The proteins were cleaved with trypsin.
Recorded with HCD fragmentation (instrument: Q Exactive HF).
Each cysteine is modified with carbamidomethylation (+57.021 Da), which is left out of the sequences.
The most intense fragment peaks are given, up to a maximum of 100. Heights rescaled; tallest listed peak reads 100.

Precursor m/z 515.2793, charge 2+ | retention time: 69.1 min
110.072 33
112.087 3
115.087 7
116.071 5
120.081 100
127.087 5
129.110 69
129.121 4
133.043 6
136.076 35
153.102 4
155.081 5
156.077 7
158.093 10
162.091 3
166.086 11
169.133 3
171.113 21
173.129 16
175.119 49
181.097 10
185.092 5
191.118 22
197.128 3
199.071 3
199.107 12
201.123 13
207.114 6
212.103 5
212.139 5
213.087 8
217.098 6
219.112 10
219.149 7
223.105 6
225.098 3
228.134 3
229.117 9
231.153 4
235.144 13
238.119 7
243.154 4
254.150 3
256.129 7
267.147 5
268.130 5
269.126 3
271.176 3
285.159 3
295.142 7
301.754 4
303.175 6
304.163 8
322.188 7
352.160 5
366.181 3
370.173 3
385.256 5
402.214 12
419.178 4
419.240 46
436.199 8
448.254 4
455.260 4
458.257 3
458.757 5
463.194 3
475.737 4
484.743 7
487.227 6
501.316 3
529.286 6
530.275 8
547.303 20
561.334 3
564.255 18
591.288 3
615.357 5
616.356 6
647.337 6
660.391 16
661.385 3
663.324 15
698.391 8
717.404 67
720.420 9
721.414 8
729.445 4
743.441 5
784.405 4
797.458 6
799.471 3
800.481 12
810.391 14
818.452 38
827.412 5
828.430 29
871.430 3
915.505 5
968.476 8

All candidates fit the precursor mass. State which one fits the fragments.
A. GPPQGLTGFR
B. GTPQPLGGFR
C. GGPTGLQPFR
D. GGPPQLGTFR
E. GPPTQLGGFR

GGPTGLQPFR, listed as C. Matched fragment ions of the b and y series: 3 for A, 3 for B, 10 for C, 6 for D and 3 for E.

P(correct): 0.99
Peak annotations: [(120.081, "immonium F"), (717.404, "y6"), (175.119, "y1"), (419.240, "y3"), (818.452, "y7"), (547.303, "y4"), (402.214, "y3-NH3"), (158.093, "y1-NH3"), (530.275, "y4-NH3"), (295.142, "b4-H2O"), (322.188, "y2"), (256.129, "internal-GPT"), (238.119, "internal-GPT-H2O"), (529.286, "y4-H2O"), (915.505, "y8"), (352.160, "b5-H2O"), (212.103, "b3"), (370.173, "b5"), (112.087, "immonium R-NH3"), (458.257, "y8^2")]